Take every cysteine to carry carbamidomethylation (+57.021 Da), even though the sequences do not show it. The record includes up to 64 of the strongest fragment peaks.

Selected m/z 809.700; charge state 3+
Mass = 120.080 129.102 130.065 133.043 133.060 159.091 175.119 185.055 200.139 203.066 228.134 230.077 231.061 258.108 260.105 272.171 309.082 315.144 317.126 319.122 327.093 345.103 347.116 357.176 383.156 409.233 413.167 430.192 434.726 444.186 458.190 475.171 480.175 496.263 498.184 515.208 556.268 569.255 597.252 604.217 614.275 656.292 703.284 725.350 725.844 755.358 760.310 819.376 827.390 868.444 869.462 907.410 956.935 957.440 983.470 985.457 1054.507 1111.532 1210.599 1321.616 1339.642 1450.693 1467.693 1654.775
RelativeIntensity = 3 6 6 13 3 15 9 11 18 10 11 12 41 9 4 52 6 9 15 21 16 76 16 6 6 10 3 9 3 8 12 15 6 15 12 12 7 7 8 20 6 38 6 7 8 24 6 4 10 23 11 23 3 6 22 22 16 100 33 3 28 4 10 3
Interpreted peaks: 133.043 is Imm-C(cam), 159.091 is Imm-W, 175.119 is y1, 200.139 is internal-NL-28, 203.066 is a2, 228.134 is internal-NL, 230.077 is internal-DN, 231.061 is b2, 258.108 is internal-QE, 260.105 is internal-VC, 272.171 is y2, 315.144 is internal-WQ, 317.126 is internal-GVC, 319.122 is internal-CW-28, 327.093 is b3-18, 345.103 is b3, 347.116 is internal-CW, 357.176 is internal-QEV, 409.233 is y3, 430.192 is a4, 434.726 is y7^2+, 444.186 is internal-WQE, 458.190 is b4, 496.263 is y4, 498.184 is b5-17, 515.208 is b5, 556.268 is y10^2+, 597.252 is b6-17, 604.217 is internal-CWQE, 614.275 is b6, 656.292 is y5, 725.350 is y13-18^2+, 725.844 is y13-17^2+, 755.358 is y6, 827.390 is y14^2+, 868.444 is y7, 907.410 is y15^2+, 956.935 is y16^2+, 957.440 is y16^2+ M+1, 983.470 is y8, 985.457 is y17^2+, 1054.507 is y9, 1111.532 is y10, 1210.599 is y11, 1321.616 is y12-18, 1339.642 is y12, 1467.693 is y13
Peptide candidates: {"DDNLGVCWQEVGADLVCSHPR": 0.99}
Chemical formula: C101H155N31O35S2 | Calculated monoisotopic mass: 2426.0743 Da | Intensity explained: 89% | Taxon: Homo sapiens | Neutral mass: 2426.078 Da

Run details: Taxon: Homo sapiens. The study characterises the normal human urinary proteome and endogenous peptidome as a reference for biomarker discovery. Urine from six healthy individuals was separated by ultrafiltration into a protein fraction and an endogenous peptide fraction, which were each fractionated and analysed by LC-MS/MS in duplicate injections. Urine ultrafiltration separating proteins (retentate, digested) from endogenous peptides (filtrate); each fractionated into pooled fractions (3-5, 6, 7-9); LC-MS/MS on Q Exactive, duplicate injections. Experimental condition: material: urine; clinical group: healthy; extract: protein fraction (ultrafiltration retentate, digested); fraction: fraction 6; method: LC-MS/MS, Q Exactive. Fragmentation method: HCD.